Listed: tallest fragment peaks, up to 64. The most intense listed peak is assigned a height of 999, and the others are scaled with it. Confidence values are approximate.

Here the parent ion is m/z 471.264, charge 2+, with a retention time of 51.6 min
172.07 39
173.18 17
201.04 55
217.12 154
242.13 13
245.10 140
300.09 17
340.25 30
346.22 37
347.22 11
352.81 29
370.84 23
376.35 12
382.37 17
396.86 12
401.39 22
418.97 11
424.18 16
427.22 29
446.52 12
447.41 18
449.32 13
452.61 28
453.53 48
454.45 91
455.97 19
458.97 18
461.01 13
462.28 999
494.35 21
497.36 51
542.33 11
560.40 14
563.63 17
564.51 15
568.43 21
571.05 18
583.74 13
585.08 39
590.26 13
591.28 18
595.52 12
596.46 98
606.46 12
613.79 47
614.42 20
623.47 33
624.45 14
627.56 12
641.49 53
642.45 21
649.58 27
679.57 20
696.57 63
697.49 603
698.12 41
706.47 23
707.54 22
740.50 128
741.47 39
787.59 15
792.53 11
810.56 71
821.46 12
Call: MLTVDQVK(+8.01) (prob. 99%)
Mods: a heavy SILAC label on K8 | Chemical formula: C34[13C]6H72N8[15N]2O13S | Calculated monoisotopic mass: 940.5143 Da | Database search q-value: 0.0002 | Taxon: Staphylococcus aureus | Neutral mass: 940.513 Da | Order taken from the database: D5-K8
Ion assignments:
mz,ion
497.36,y4
596.46,y5
697.49,y6
810.56,y7
245.10,b2
346.22,b3
427.22,b4-H2O
217.12,a2
462.28,p-H2O^2+

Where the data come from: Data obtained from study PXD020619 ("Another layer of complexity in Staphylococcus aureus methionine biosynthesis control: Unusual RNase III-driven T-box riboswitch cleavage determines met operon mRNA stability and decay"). The sample under study is from Staphylococcus aureus subsp. aureus str. Newman. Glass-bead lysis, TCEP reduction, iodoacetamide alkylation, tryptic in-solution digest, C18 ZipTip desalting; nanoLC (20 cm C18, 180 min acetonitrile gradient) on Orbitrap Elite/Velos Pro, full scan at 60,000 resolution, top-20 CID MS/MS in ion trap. Enzymatic digestion was performed using trypsin. The technique used to fragment the peptides was CID. MS2 resolution: low (0.5 m/z tolerance).